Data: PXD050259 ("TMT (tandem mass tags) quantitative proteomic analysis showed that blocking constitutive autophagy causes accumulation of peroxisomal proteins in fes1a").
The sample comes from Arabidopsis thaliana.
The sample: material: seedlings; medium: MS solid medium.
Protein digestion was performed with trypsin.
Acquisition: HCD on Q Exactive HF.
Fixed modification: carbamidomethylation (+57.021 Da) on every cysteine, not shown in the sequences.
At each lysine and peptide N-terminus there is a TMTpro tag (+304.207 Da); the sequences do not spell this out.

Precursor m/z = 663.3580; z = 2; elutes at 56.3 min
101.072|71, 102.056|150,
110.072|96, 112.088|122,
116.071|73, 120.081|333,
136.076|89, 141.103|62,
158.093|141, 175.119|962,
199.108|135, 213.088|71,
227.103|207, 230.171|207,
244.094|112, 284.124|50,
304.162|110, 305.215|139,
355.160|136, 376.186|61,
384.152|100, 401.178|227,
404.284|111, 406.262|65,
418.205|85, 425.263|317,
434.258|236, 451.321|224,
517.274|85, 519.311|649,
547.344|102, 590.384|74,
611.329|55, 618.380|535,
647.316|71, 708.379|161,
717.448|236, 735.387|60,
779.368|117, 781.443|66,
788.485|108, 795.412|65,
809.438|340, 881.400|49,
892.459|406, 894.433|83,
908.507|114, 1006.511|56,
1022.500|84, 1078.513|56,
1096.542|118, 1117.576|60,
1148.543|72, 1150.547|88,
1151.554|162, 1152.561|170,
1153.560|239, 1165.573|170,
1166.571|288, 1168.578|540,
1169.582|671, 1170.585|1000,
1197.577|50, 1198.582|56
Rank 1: EIDFVNER - confident, 99%
PTMs: only the fixed ones
Chemical formula: C52[13C]7H93N13[15N]2O19
Precursor mass error: +5.0 ppm
Explained intensity: 33%
Bond coverage: 6 of 7
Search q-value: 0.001
Peak identities:
y1	175.119
y7	892.459
b4	809.438
immonium F	120.081
b1	434.258
y3-NH3	401.178
immonium E	102.056
y1-NH3	158.093
tag ion	305.215
immonium R-NH3	112.088
y6	779.368
b5	908.507
y2	304.162
b2	547.344
y4	517.274
y3	418.205
y5-NH3	647.316
a4	781.443
a1	406.262
int. IDF	376.186
Probable second peptide in the scan: VDVVAPEQCPEEGRLPDAGPPSPADHLR [z=5] - y3 425.263, b2 519.311, y5 611.329, b3 618.380, y6 708.379, b4 717.448, b5 788.485, y7 795.412, y11 1117.576